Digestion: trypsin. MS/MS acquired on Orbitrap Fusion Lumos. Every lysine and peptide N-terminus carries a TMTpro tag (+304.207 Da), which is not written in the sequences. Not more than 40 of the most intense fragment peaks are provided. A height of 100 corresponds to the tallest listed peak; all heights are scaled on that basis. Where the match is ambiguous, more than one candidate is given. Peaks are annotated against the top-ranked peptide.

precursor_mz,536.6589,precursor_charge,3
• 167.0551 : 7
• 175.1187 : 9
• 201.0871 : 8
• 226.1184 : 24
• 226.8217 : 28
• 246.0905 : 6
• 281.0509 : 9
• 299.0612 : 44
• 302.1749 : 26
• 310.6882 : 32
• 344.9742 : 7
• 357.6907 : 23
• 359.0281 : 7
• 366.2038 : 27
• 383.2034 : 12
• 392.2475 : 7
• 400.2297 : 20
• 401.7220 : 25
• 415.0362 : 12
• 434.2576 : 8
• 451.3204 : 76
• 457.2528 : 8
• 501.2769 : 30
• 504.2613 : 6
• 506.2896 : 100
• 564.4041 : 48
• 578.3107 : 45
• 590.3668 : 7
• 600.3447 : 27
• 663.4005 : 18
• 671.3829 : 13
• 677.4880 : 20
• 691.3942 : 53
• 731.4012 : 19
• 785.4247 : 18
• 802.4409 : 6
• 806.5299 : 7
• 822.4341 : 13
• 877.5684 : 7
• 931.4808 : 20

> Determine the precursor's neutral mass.
1606.955 Da, which is the difference m/z − 1.00728 multiplied by 3.

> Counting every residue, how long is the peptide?
Residue count: 9.

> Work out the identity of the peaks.
451.3204 y1 | 564.4041 y2 | 677.4880 y3 | 806.5299 y4 | 877.5684 y5 | 392.2475 b1 | 506.2896 b2 | 731.4012 b4 | 802.4409 b5 | 931.4808 b6 | 201.0871 internal-AE | 226.1184 internal-PQ

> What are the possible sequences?
- SNPQAELIK [99%]
Apparently also in the isolation window: ESGLMNAVTPQR, charge 3, m/z 536.29; its peaks: 175.1187 y1 | 400.2297 y3 | 501.2769 y4 | 578.3107 b3 | 600.3447 y5 | 671.3829 y6 | 691.3942 b4 | 785.4247 y7 | 822.4341 b5